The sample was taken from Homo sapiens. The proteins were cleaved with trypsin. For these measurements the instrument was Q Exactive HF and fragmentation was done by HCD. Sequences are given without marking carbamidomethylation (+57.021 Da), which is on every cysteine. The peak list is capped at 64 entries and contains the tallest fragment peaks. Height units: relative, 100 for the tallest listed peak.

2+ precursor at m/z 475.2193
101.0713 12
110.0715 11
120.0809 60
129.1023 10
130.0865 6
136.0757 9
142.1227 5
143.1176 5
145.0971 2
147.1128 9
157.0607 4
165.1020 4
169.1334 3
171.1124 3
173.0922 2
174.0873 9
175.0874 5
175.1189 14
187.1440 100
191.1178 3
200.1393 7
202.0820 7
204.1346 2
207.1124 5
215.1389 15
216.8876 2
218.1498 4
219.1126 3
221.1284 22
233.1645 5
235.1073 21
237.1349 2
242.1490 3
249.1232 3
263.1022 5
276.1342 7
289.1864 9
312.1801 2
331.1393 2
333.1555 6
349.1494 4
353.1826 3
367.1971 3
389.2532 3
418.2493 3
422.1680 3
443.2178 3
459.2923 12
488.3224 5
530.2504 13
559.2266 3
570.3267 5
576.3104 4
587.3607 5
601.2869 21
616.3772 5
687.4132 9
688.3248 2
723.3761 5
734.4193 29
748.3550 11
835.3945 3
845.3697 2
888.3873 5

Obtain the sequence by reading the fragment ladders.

The precursor is at m/z 475.2193, its charge is 2+, and its neutral mass is 948.424 Da.

y series, read from the C-terminus, beginning at water plus a proton (19.018):
y1 175.1189: +156.1011 = R
y2 312.1801: +137.0612 = H
y3 443.2178: +131.0377 = M
y4 530.2504: +87.0326 = S
y5 601.2869: +71.0365 = A
y6 748.3550: +147.0681 = F
y7 835.3945: +87.0395 = S
Whole peptide (MH+) minus the last y ion: 114.04 = N

Reading the b ions from the N-terminus, with a proton (1.007) as the start:
b2 202.0820: +201.0747 = a gap that could be N + S
b3 349.1494: +147.0674 = F

Matched to NSFASMHR, 948.424 Da calc.

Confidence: near certain
Annotation: [(120.0809, "imm F"), (601.2869, "y5"), (175.1189, "y1"), (530.2504, "y4"), (110.0715, "imm H"), (748.3550, "y6"), (174.0873, "a2"), (202.0820, "b2"), (349.1494, "b3"), (835.3945, "y7"), (443.2178, "y3"), (312.1801, "y2"), (331.1393, "b3-18")]